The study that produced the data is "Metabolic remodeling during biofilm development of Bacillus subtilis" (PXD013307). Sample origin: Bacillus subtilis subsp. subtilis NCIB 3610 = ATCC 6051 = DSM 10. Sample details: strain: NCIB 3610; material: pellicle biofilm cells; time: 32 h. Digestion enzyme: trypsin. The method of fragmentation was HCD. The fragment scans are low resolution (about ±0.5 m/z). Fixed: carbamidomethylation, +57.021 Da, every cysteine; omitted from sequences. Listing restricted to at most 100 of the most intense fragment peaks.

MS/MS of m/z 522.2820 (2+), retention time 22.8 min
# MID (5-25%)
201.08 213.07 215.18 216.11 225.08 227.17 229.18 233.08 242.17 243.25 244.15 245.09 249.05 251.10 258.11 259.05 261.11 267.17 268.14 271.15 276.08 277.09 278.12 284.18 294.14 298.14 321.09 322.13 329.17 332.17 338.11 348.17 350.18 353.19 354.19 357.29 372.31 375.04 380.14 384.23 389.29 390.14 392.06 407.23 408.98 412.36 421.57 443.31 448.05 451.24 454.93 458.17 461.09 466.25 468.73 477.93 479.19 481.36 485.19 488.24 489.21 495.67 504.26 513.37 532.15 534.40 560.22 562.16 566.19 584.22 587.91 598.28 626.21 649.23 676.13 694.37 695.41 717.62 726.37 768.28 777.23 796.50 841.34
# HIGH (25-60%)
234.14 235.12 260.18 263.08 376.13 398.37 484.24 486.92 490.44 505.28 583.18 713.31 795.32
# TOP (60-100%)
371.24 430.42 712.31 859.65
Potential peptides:
* ALM[Oxidation]EVLHSK [99%]
Mass error: +1.3 ppm | Matched intensity: 40% | Bond coverage: 7 of 8 | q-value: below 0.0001 | From protein: Methionine-binding lipoprotein MetQ (metQ, O32167) | Protein positions: 247-255 | Organism: Bacillus subtilis | Precursor neutral mass: 1042.549 Da
Interpreted peaks:
y7: 859.65
y6: 712.31
y7^2+: 430.42
y3: 371.24
y4: 484.24
y5: 583.18
y8^2+: 486.92
y2: 234.14
y6 M+1: 713.31
b3: 332.17
y6-H2O: 694.37
b4: 461.09
y3-H2O: 353.19
parent-H2O^2+: 513.37
y5 M+1: 584.22
b5: 560.22
y4 M+1: 485.19
y2-H2O: 216.11
y3 M+1: 372.31